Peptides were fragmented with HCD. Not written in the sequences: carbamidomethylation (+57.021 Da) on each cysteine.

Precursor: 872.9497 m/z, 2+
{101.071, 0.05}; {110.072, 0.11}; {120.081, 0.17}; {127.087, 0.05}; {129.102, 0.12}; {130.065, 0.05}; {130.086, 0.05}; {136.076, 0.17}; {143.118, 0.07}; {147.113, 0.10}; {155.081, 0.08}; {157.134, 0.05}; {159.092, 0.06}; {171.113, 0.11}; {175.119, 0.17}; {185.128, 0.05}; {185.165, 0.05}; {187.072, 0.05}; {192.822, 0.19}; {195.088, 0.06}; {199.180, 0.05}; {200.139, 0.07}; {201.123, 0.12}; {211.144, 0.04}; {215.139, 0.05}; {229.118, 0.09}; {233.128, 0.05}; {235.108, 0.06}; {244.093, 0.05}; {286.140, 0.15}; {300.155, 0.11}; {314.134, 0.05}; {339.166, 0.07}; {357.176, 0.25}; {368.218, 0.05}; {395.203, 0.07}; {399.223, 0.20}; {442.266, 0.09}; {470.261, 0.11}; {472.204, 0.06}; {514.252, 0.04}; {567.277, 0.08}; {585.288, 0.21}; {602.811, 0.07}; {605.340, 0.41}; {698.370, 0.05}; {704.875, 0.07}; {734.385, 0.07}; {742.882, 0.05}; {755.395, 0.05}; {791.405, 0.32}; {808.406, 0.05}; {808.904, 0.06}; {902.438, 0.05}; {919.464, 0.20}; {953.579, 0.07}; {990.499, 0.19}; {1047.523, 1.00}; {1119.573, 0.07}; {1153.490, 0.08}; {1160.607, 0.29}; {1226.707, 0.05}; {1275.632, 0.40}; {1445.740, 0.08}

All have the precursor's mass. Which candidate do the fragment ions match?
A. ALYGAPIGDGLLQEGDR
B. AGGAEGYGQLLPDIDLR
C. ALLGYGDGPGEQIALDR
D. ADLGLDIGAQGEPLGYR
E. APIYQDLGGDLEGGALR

Answer: D
The number of matched b and y ions is 2 for A, 2 for B, 2 for C, 18 for D and 1 for E.

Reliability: 99%
Identified fragments: 101.071 -> immonium Q; 136.076 -> immonium Y; 143.118 -> int. LG-CO; 171.113 -> int. LG; 175.119 -> y1; 187.072 -> b2; 201.123 -> int. DL-CO; 211.144 -> int. PL; 229.118 -> int. DL; 286.140 -> int. DLG; 300.155 -> b3; 339.166 -> b4-H2O; 357.176 -> b4; 395.203 -> y3; 399.223 -> int. DLGL; 442.266 -> a5; 470.261 -> b5; 567.277 -> b6-H2O; 585.288 -> b6; 605.340 -> y5; 698.370 -> b7; 734.385 -> y6; 755.395 -> b8; 791.405 -> y7; 902.438 -> y8-NH3; 919.464 -> y8; 990.499 -> y9; 1047.523 -> y10; 1160.607 -> y11; 1275.632 -> y12; 1445.740 -> y14